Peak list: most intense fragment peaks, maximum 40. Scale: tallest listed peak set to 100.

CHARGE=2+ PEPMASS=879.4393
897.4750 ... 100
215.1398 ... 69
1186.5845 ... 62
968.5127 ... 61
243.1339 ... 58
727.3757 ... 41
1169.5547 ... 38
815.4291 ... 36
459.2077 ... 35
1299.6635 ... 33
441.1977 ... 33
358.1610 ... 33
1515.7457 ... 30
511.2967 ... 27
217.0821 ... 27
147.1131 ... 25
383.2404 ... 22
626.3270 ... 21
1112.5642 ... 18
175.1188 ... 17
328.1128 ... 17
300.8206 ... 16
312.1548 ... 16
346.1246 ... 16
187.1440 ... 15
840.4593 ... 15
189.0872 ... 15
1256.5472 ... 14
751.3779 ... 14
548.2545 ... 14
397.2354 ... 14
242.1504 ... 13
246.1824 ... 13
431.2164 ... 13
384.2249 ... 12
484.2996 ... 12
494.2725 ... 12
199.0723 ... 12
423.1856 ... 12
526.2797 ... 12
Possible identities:
1) LEDTLW(diox)AGLTDQHVK: 90%
Formula: C77H120N20O27; Calculated monoisotopic mass: 1756.8632 Da; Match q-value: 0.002; From protein: 3-ketoacyl-CoA thiolase, mitochondrial (Acaa2, P13437); Residues: 144-158; Precursor neutral mass: 1756.864 Da
Peaks accounted for: {"147.1131": "y1", "246.1824": "y2", "383.2404": "y3", "511.2967": "y4", "626.3270": "y5", "727.3757": "y6", "840.4593": "y7", "897.4750": "y8", "968.5127": "y9", "1186.5845": "y10", "1299.6635": "y11", "1515.7457": "y13", "243.1339": "b2", "358.1610": "b3", "459.2077": "b4", "494.2725": "y4-NH3", "1169.5547": "y10-NH3", "441.1977": "b4-H2O", "215.1398": "a2", "431.2164": "a4", "189.0872": "int(DT-CO)", "199.0723": "int(DT-H2O)", "217.0821": "int(DT)", "242.1504": "int(AGL)", "328.1128": "int(EDT-H2O)", "346.1246": "int(EDT)"}

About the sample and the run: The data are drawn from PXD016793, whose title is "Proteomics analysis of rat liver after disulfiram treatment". Sampled organism(s): Rattus norvegicus. Proteolysis: trypsin. The mass spectrometer used was Q Exactive, with HCD as the fragmentation method.